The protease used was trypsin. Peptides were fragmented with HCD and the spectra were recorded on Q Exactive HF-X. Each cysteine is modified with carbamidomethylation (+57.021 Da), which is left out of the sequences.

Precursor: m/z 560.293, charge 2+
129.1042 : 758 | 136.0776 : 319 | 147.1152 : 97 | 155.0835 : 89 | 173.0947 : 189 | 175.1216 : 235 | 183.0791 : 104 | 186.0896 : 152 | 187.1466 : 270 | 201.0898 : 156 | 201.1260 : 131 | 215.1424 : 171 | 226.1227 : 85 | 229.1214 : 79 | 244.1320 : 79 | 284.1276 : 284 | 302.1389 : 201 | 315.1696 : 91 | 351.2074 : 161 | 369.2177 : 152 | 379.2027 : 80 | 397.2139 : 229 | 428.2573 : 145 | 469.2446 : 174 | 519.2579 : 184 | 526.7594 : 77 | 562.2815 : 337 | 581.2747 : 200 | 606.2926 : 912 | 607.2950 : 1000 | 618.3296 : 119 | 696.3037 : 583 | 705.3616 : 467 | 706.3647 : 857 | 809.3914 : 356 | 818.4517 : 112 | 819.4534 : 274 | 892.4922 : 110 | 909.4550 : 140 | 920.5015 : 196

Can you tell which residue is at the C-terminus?
The residue is arginine (R).

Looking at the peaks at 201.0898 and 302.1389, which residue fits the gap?
The two peaks differ by 101.0491; this matches threonine (T), residue mass 101.0477.

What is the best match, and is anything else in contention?
EATLVSSQER
Match probability: 0.99

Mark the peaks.
| m/z | ion |
|---|---|
| 173.0947 | a2 |
| 175.1216 | y1 |
| 183.0791 | b2-H2O |
| 201.0898 | b2 |
| 284.1276 | b3-H2O |
| 302.1389 | b3 |
| 397.2139 | b4-H2O |
| 519.2579 | y4 |
| 606.2926 | y5 |
| 705.3616 | y6 |
| 818.4517 | y7 |

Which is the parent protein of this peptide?
NUDIX domain-containing protein (RAK27_01450, A0AAW9JYP2, Carnobacterium maltaromaticum), residues 173 to 182.

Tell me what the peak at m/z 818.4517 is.
The m/z 818.4517 peak is y7, meaning the last 7 residues (LVSSQER), charge 1+.

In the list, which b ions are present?
b2 and b3.

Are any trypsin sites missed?
No, none.